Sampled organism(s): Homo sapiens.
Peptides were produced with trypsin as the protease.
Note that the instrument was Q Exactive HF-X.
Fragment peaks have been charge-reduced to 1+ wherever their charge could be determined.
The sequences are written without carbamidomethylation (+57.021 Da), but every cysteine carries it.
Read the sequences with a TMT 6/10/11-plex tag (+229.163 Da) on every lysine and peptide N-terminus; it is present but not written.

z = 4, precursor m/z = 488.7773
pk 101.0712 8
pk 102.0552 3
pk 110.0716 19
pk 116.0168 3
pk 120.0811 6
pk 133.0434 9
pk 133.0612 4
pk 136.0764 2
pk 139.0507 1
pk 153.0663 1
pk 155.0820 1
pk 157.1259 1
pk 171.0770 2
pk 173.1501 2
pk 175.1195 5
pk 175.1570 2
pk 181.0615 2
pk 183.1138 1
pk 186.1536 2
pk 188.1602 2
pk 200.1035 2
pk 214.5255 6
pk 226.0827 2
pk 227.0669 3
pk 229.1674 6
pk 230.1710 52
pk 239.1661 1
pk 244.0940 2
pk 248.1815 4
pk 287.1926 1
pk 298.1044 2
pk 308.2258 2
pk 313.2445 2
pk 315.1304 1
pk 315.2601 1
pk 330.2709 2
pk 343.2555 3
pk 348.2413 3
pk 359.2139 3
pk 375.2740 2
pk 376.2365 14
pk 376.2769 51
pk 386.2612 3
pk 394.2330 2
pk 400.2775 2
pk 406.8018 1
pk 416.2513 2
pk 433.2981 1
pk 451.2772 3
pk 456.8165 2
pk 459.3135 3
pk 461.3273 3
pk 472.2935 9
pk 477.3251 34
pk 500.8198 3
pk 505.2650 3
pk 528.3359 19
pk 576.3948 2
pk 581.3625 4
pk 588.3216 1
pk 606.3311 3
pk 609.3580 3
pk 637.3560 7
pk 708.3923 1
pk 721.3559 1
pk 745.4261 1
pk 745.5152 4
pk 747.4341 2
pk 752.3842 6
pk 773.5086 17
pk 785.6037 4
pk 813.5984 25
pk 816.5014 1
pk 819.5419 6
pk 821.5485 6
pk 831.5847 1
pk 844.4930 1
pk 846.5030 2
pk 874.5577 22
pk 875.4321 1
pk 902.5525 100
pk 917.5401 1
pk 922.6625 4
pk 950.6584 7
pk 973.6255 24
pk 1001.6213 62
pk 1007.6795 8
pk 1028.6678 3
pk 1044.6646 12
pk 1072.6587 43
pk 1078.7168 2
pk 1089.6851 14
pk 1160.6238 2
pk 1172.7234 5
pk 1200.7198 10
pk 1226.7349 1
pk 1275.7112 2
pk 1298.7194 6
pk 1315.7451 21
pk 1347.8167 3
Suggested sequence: WKEVAQDCTK, almost certain
Mods: only the fixed ones
Elemental formula: C78[13C]12H145N18[15N]3O24S
Theoretical neutral mass: 1951.0806 Da
Error: -0.2 ppm
Explained intensity: 65%
Bond coverage: 9 of 9
Protein: Mitochondrial import receptor subunit TOM70 (TOMM70, O94826)
Order not fixed by the main ion series: none
What each peak is:
m/z 902.5525: b(3)
m/z 1001.6213: b(4)
m/z 230.1710: whole tag
m/z 376.2769: y(1)
m/z 1072.6587: b(5)
m/z 477.3251: y(2)
m/z 973.6255: a(4)
m/z 874.5577: a(3)
m/z 1315.7451: b(7)
m/z 773.5086: b(2)
m/z 1044.6646: a(5)
m/z 1200.7198: b(6)
m/z 133.0434: imm C(cam)
m/z 101.0712: imm Q
m/z 637.3560: y(3)
m/z 752.3842: y(4)
m/z 1298.7194: b(7)-17
m/z 1172.7234: a(6)
m/z 745.5152: a(2)
m/z 102.0552: imm E
m/z 459.3135: y(2)-18
m/z 416.2513: b(1)
m/z 244.0940: internal-QD
m/z 200.1035: internal-AQ
m/z 315.1304: internal-AQD
m/z 239.1661: y(2)^2